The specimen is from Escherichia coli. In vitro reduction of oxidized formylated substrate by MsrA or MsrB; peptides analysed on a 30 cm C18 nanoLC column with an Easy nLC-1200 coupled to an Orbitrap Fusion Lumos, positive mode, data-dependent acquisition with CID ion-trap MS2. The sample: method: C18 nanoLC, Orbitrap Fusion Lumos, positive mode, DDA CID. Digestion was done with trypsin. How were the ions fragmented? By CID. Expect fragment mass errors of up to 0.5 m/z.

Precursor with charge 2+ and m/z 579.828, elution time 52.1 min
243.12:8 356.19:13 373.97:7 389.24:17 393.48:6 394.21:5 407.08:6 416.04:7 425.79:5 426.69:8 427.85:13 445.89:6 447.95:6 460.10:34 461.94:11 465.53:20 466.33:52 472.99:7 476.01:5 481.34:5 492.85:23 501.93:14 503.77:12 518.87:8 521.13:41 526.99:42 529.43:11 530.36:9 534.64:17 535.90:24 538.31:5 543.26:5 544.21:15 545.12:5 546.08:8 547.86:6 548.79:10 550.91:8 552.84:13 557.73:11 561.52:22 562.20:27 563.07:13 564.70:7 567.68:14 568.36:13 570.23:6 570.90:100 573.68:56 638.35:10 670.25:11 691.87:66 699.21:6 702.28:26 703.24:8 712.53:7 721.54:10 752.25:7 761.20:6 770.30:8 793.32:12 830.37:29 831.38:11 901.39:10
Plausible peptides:
  VGTAQELATLR, 0.99
Mods: none
Molecular formula: C49H87N15O17
Calculated monoisotopic mass: 1157.6404 Da
Intensity explained: 26%
Backbone bonds with an ion: 6 of 10
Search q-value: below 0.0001
Organism: Escherichia coli
Order not fixed by the main ion series: V1-G2, E6-L7, T9-R11
Marked peaks: 389.24 -> y3; 460.10 -> y4; 501.93 -> y9^2+; 570.90 -> prec-18^2+; 699.21 -> b7; 702.28 -> y6; 703.24 -> y6 M+1; 752.25 -> b8-18; 770.30 -> b8; 830.37 -> y7; 831.38 -> y7 M+1; 901.39 -> y8